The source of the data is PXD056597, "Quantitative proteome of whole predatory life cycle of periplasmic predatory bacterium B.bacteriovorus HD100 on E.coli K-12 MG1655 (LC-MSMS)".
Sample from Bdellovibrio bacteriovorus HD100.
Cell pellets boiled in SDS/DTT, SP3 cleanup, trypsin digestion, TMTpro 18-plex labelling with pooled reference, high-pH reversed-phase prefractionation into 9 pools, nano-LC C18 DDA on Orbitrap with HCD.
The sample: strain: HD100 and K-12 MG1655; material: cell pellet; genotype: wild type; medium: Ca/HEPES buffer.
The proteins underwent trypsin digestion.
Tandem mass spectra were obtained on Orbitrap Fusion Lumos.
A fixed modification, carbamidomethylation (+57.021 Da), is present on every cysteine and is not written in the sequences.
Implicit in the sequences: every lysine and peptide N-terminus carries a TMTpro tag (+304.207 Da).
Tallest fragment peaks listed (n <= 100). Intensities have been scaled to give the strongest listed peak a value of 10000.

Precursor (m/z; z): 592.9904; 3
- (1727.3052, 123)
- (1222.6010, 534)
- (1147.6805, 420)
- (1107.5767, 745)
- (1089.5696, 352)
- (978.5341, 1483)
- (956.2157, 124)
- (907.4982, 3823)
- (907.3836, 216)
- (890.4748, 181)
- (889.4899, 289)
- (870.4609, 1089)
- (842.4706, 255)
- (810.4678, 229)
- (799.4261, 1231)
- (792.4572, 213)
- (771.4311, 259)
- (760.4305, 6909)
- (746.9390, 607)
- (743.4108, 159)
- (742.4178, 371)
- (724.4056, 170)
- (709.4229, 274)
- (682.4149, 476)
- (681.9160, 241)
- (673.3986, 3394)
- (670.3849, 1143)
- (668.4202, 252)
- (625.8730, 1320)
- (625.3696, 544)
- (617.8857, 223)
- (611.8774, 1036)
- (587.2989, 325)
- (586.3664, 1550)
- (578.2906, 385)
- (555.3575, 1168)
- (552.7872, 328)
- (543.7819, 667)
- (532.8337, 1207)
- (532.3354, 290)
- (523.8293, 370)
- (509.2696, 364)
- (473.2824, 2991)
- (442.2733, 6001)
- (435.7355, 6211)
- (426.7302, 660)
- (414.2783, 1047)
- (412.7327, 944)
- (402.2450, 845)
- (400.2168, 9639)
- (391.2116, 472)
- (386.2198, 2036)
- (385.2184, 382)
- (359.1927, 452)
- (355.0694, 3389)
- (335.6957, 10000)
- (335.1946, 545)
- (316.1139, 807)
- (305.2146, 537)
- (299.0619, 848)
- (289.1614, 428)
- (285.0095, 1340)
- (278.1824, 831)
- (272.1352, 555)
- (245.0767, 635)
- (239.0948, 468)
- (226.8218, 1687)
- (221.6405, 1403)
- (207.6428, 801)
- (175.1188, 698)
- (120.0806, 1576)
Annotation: 335.6957 [b3++], 400.2168 [b4++], 760.4305 [y7], 435.7355 [b5++], 442.2733 [b1], 907.4982 [y8], 673.3986 [y6], 473.2824 [y4], 120.0806 [Imm-F], 586.3664 [y5], 978.5341 [y9], 221.6405 [b1++], 799.4261 [b4], 555.3575 [b2], 670.3849 [b3], 870.4609 [b5], 414.2783 [a1], 402.2450 [y3], 278.1824 [b2++], 316.1139 [internal DEA], 1107.5767 [y10], 175.1188 [y1], 543.7819 [b7-H2O++], 426.7302 [b5-H2O++], 245.0767 [internal DE], 272.1352 [y2-NH3], 305.2146 [intact tag], 1222.6010 [y11], 391.2116 [b4-H2O++], 359.1927 [internal SSLA], 289.1614 [y2], 385.2184 [y3-NH3], 742.4178 [y7-H2O], 509.2696 [b6++], 1089.5696 [y10-H2O], 552.7872 [b7++], 587.2989 [b8-H2O++], 889.4899 [y8-H2O], 771.4311 [a4], 842.4706 [a5], 890.4748 [y8-NH3], 743.4108 [y7-NH3]
Possible identities: {"HLDEAFSSLALNR": 0.99}
Calculated mass: 1775.9491 Da | Matched intensity: 78% | Cleavages seen: 12 of 12 | Organism: Bdellovibrio bacteriovorus | Observed mass: 1775.949 Da